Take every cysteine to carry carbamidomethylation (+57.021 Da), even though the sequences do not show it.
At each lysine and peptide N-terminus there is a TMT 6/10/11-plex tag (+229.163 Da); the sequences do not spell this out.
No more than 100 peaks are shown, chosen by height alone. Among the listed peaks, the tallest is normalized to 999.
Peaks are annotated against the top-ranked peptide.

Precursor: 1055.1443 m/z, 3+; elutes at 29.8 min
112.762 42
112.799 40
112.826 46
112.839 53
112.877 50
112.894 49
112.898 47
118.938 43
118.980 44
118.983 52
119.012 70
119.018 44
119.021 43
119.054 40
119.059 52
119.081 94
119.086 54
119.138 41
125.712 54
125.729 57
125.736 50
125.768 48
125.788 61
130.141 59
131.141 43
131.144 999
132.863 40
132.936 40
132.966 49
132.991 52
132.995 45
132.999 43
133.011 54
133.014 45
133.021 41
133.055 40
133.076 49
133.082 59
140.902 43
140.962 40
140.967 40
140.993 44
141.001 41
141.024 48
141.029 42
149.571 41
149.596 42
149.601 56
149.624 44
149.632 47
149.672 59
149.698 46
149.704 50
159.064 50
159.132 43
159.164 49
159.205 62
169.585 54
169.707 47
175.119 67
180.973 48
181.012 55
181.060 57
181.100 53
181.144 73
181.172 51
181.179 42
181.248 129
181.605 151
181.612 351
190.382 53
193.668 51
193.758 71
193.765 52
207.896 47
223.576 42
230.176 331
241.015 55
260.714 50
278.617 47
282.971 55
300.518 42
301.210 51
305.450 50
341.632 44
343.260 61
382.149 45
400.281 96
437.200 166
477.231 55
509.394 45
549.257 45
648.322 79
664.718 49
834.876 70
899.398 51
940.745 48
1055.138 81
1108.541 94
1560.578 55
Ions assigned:
ion	m/z
y1	175.119
y3	437.200
y8^2	648.322
y11^2	834.876
y12^2	899.398
b1	343.260
b2	400.281
b8	1108.541
prec^3	1055.138
reporter ion	130.141
reporter ion	131.141
reporter ion	131.144
ID: LGLSYDDDEEEEEDEKQEDMMR
Reliability: 90%
Next best: none close
Modifications: only the fixed ones; Mass error: +6.7 ppm; Explained intensity: 27%; Cleavages seen: 8 of 21

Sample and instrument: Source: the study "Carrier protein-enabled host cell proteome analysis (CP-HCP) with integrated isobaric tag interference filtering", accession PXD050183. This one is from Escherichia coli. Recorded for this sample: strain: DH5-alpha; material: cell lysate digest; medium: LB broth. The proteins underwent trypsin digestion. Spectra from Orbitrap Fusion, fragmentation method HCD.